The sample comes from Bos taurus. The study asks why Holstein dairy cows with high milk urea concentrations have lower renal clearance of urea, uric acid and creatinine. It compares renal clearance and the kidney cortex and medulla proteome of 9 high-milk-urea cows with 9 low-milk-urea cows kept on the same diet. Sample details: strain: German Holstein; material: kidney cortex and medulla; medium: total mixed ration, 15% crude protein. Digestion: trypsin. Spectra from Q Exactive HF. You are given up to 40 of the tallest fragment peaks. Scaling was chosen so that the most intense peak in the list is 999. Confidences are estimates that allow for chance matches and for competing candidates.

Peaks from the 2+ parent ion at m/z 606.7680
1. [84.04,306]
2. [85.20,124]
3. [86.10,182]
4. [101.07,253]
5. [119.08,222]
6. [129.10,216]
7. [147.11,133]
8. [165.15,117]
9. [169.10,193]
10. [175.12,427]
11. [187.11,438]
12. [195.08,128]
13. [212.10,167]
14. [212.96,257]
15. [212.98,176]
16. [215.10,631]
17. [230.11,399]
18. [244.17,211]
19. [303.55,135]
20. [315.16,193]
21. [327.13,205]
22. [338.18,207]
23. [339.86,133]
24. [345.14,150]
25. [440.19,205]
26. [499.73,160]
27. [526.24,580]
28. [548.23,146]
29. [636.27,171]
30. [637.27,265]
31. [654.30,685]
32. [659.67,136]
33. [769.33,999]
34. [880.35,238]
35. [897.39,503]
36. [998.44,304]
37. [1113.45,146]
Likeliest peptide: VDTQDQGMYR 0.99
PTMs: none | Precursor error: -2.2 ppm | Explained intensity: 71% | Bonds covered: 8 of 9 | From protein: Brefeldin A-inhibited guanine nucleotide-exchange protein 1 (ARFGEF1, O46382) | Position in protein: 1663-1672
Ions assigned: {"y1": 175.12, "y2": 338.18, "y4": 526.24, "y5": 654.30, "y6": 769.33, "y7": 897.39, "y8": 998.44, "y8^2": 499.73, "y9": 1113.45, "b2": 215.10, "y5-NH3": 637.27, "y7-H2O^2": 440.19, "y9-H2O^2": 548.23, "a2": 187.11, "internal TQ-H2O": 212.10, "internal TQ": 230.11, "internal DTQ-H2O": 327.13, "internal DTQ": 345.14, "imm Q-NH3": 84.04, "imm Q": 101.07}